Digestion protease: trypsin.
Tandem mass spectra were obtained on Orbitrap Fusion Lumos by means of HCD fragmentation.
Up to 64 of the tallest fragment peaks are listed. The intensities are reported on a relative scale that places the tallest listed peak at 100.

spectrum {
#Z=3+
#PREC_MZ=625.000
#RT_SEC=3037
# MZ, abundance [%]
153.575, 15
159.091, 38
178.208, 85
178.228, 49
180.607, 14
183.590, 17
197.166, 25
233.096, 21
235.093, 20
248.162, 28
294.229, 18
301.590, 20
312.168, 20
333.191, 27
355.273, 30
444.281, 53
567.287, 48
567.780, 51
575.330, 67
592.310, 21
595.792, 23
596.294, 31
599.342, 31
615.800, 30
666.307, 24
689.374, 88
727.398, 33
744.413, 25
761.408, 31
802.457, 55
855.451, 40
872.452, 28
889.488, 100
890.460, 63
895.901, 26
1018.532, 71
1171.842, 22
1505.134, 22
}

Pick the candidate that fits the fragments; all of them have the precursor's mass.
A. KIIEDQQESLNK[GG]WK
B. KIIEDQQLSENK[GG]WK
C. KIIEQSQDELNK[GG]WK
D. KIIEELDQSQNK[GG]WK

A, which is KIIEDQQESLNK[GG]WK.

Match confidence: 0.98
Peak annotations: y2 333.191, y3 575.330, y4 689.374, y5 802.457, y6 889.488, y7 1018.532, b3 355.273, b5 599.342, b6 727.398, b7 855.451, immonium W 159.091